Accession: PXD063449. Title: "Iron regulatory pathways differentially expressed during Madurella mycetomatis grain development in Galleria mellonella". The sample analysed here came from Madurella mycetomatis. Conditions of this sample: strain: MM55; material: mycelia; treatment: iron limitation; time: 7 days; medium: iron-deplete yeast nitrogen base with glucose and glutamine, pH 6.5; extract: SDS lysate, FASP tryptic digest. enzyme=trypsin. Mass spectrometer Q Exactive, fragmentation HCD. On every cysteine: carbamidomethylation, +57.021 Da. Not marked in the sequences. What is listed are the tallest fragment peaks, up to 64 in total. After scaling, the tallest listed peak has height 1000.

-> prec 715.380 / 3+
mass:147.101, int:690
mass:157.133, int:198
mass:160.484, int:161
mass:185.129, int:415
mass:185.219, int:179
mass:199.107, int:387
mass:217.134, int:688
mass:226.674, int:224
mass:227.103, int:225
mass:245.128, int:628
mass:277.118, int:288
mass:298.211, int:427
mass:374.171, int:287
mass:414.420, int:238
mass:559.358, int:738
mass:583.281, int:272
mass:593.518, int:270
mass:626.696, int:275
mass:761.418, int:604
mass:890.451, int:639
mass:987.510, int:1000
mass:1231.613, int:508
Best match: LALLEPFEPFPESDLTGLR (confidence 90%)
Modified residues: none | Explained intensity: 75% | Bonds covered: 7 of 18 | Source protein: Aconitate hydratase, mitochondrial (MMYC01_202252, A0A175WAP8) | Protein's organism: Madurella mycetomatis | Neutral mass: 2143.118 Da | Order taken from the database: L1-A2, L4-E8, P9-F10, S13-D14, L15-R19
Fragment assignments: 157.13: a2, 185.13: b2, 199.11: internal-EP-CO, 217.13: internal-PF-CO, 227.10: internal-EP, 245.13: internal-PF, 277.12: internal-FE, 298.21: b3, 374.17: internal-EPF, 559.36: y5, 761.42: y7, 890.45: y8, 987.51: y9, 1231.61: y11